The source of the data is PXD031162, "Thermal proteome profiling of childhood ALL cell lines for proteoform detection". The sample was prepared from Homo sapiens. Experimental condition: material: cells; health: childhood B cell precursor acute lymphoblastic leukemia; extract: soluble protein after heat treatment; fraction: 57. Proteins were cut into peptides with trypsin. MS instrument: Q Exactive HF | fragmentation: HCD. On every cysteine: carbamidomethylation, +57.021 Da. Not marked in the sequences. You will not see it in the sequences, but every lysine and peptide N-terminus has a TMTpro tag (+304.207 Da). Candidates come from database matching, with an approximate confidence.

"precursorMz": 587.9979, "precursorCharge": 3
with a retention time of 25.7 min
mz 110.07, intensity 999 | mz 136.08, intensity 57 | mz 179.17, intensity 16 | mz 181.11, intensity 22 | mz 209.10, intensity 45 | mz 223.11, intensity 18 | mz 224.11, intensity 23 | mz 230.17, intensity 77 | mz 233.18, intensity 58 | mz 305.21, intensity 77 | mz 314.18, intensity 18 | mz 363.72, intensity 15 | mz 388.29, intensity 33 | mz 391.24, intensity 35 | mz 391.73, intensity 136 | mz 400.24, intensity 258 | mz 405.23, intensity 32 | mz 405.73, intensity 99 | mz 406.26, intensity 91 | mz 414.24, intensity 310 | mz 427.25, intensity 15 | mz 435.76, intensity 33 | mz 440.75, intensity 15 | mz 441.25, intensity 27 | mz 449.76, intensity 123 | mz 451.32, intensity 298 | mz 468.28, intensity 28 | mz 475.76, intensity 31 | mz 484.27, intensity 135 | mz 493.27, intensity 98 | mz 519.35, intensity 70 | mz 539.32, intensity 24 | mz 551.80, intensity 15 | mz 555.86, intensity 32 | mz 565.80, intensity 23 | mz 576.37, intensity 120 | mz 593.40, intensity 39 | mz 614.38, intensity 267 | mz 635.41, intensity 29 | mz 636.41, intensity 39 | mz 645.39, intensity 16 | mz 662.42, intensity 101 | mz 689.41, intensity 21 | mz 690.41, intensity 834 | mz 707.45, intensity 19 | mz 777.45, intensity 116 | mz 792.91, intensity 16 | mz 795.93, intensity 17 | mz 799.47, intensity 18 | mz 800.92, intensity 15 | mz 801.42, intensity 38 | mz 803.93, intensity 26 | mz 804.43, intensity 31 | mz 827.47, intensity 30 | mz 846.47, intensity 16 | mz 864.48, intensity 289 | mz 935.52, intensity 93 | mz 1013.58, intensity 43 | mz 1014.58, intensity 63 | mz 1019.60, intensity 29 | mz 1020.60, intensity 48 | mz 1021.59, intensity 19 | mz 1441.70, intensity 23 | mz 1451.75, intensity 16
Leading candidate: TIGNHASYYK - 99%
Molecular formula: C68[13C]14H126N16[15N]4O22 | Calculated mass: 1760.9707 Da | Error: +0.7 ppm | Intensity explained: 76% | Source protein: 26S proteasome non-ATPase regulatory subunit 13 (PSMD13, Q9UNM6) | Protein positions: 165-174
Peak labels:
  110.07 H immonium
  690.41 b4
  414.24 b5++
  451.32 y1
  864.48 y4
  614.38 y2
  484.27 b7-H2O++
  449.76 b6++
  576.37 b3
  777.45 y3
  662.42 a4
  405.73 b5-NH3++
  493.27 b7++
  935.52 y5
  406.26 b1
  305.21 cleaved tag
  519.35 b2
  136.08 Y immonium
  209.10 HA internal
  405.23 b5-H2O++
  827.47 b5
  441.25 b6-NH3++
  565.80 b8-H2O++
  181.11 HA-CO internal
  799.47 a5
  846.47 y4-H2O
  440.75 b6-H2O++